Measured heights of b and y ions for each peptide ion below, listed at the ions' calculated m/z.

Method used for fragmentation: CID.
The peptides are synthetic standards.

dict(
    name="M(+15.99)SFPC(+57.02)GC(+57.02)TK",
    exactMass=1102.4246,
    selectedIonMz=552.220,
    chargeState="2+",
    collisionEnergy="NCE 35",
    MZ=[233.1099,235.0747,248.1605,361.6516,382.1431,408.1911,435.1859,465.2126,479.1959,625.2432,639.2265,722.2960,856.2786,869.3644,956.3964,957.3263],
    height=[1,21,3,7,40,1,9,9,3,4,3,100,1,21,7,5],
    ion=["y4^2","b2","y2","y6^2","b3","y3","y7^2","y4","b4","y5","b5","y6","b7","y7","y8","b8"]
)

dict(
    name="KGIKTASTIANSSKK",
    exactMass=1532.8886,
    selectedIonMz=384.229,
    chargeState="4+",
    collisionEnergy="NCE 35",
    MZ=[147.1128,186.1237,225.1396,264.6788,282.1610,283.4994,299.2078,300.1974,300.8553,312.5101,317.6796,324.5343,336.1891,343.7134,362.2398,369.8717,374.2216,391.5593,394.2372,412.5700,420.5700,424.7455,427.3027,449.2718,450.2647,450.7793,463.2683,468.2614,469.2718,486.2979,503.7800,528.3504,543.3193,554.3038,563.3148,599.3875,618.3513,634.3519],
    height=[3,3,6,3,13,1,4,4,3,3,9,3,3,3,13,15,3,1,4,4,3,9,22,13,62,28,37,18,100,35,14,3,5,5,13,1,4,6],
    ion=["y1","b2","y4^2","b5^2","y5^2","y8^3","b3","b6^2","b9^3","y9^3","y6^2","b10^3","y10^3","b7^2","y3","y11^3","y7^2","b12^3","b8^2","y12^3","b13^3","y8^2","b4","y4","y13^3","b9^2","b14^3","y9^2","y14^3","b10^2","y10^2","b5","b11^2","y11^2","y5","b6","y12^2","y6"]
)

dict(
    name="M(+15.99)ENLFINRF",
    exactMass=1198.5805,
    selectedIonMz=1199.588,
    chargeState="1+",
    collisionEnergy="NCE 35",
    MZ=[436.2303,504.2122,549.3143,651.2807,696.3828,764.3647,809.4669,923.5098,1034.5088,1052.5524],
    height=[2,4,3,4,9,2,7,100,20,31],
    ion=["y3","b4","y4","b5","y5","b6","y6","y7","b8","y8"]
)

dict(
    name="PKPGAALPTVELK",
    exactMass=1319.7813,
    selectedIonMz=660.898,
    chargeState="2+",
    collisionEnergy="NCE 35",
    MZ=[226.1550,260.1969,343.7078,389.2395,451.2664,471.2870,522.3035,531.3031,548.3240,587.8452,589.3555,612.3715,635.3875,686.4083,799.4924,833.4880,870.5295,932.5564,941.5666,998.5881,1061.5990,1095.6409,1174.6830],
    height=[17,5,4,3,2,9,3,2,51,3,12,7,11,12,4,2,4,4,2,3,9,100,4],
    ion=["b2","y2","y6^2","y3","b5","y9^2","b6","b11^2","y11^2","b12^2","y5","y12^2","b7","y6","y7","b9","y8","b10","y9","y10","b11","y11","b12"]
)

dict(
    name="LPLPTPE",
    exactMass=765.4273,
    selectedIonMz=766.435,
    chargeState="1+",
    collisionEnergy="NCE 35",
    MZ=[245.1132,324.2282,346.1609,421.2809,443.2137,522.3286,556.2977,619.3813,653.3505],
    height=[92,7,8,3,100,53,26,5,14],
    ion=["y2","b3","y3","b4","y4","b5","y5","b6","y6"]
)

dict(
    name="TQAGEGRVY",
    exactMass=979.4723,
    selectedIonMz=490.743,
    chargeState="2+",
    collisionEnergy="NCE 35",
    MZ=[182.0812,230.1135,281.1496,301.1506,350.6723,358.1721,400.2065,437.2507,440.2196,623.3148,680.3362,700.3373,751.3734,799.4057],
    height=[4,45,3,19,2,2,18,2,4,5,34,4,100,8],
    ion=["y1","b2","y2","b3","b7^2","b4","b8^2","y3","y8^2","y5","y6","b7","y7","b8"]
)

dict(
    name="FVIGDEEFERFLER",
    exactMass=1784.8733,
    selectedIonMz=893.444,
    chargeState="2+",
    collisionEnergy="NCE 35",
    MZ=[304.1616,360.2282,417.2496,498.7667,532.2766,563.2880,564.3140,627.8093,661.3192,685.3248,713.8335,720.4152,770.3755,790.3618,806.3881,819.9097,849.4577,937.4302,996.5261,1066.4728,1125.5687,1222.5739,1254.6113,1369.6383,1426.6598,1482.7263,1611.7689],
    height=[2,3,4,9,1,12,20,100,3,5,8,13,15,3,2,6,4,2,9,3,3,8,2,3,1,6,33],
    ion=["y2","b3","b4","y7^2","b5","y8^2","y4","y9^2","b6","y10^2","y11^2","y5","y12^2","b7","b13^2","y13^2","y6","b8","y7","b9","y8","b10","y9","y10","y11","b12","b13"]
)

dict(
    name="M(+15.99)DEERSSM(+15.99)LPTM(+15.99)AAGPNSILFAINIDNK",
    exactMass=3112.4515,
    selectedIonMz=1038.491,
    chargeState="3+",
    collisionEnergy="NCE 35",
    MZ=[376.1827,489.2667,556.2233,580.8373,603.3097,604.7498,655.2736,677.2559,716.3937,728.7913,729.9012,758.4119,764.2880,787.4308,793.9305,799.8284,828.3391,829.4490,851.3199,876.8655,902.9667,934.4993,953.4906,977.4030,998.3553,1002.0170,1047.5834,1058.5590,1090.4871,1111.4395,1160.6674,1164.0212,1175.5927,1199.5398,1208.4922,1219.1088,1247.6995,1256.0818,1297.1593,1309.5399,1361.7423,1369.6454,1427.1588,1456.5753,1458.7952,1483.7153,1515.8165,1527.6124,1586.8536,1598.6495,1655.6710,1657.8907],
    height=[11,15,7,4,52,22,7,7,37,7,22,37,26,56,11,26,52,26,11,7,15,67,19,26,19,100,33,19,37,56,22,37,15,44,7,7,41,78,7,15,15,37,7,7,30,7,52,7,15,26,11,7],
    ion=["y3","y4","b9^2","y10^2","y5","b10^2","b11^2","b5","y6","b12^2","y13^2","y14^2","b6","y7","y15^2","b14^2","b15^2","y16^2","b7","b16^2","y17^2","y8","y18^2","b18^2","b8","y19^2","y9","y20^2","b20^2","b9","y10","b21^2","y22^2","b22^2","b10","y23^2","y11","b23^2","y24^2","b11","y12","b25^2","b26^2","b12","y13","y27^2","y14","b13","y15","b14","b15","y16"]
)

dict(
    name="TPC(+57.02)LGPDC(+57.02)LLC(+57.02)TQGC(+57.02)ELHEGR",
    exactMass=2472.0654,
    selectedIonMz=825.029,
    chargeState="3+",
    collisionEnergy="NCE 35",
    MZ=[249.6246,359.1384,361.1830,472.2224,479.2140,498.2419,529.2439,543.2433,593.7671,611.3260,673.7824,730.3245,740.3686,741.3236,866.8818,900.3992,901.3542,924.3953,957.4207,972.9217,1001.4324,1014.4383,1056.9521,1057.9745,1085.4792,1121.4734,1127.5223,1137.9897,1186.5270,1287.5530,1346.5576,1388.6007],
    height=[1,6,7,8,2,11,5,5,5,7,9,5,7,6,10,5,3,2,16,56,100,7,8,38,6,16,6,23,6,2,5,1],
    ion=["y4^2","b3","y3","b4","y8^2","y4","b5","y9^2","y10^2","y5","y11^2","y12^2","y6","b7","y14^2","y7","b8","y15^2","y8","y16^2","y17^2","b9","b18^2","y18^2","y9","b19^2","b10","y19^2","y10","b11","y11","b12"]
)

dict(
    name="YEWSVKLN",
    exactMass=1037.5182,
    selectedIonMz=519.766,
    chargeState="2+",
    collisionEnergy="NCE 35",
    MZ=[246.1448,293.1132,374.2398,453.7396,473.3082,479.1925,560.3402,566.2245,665.2930,746.4196,793.3879,875.4622,906.4720],
    height=[3,52,24,3,14,16,25,6,4,100,2,3,8],
    ion=["y2","b2","y3","b7^2","y4","b3","y5","b4","b5","y6","b6","y7","b7"]
)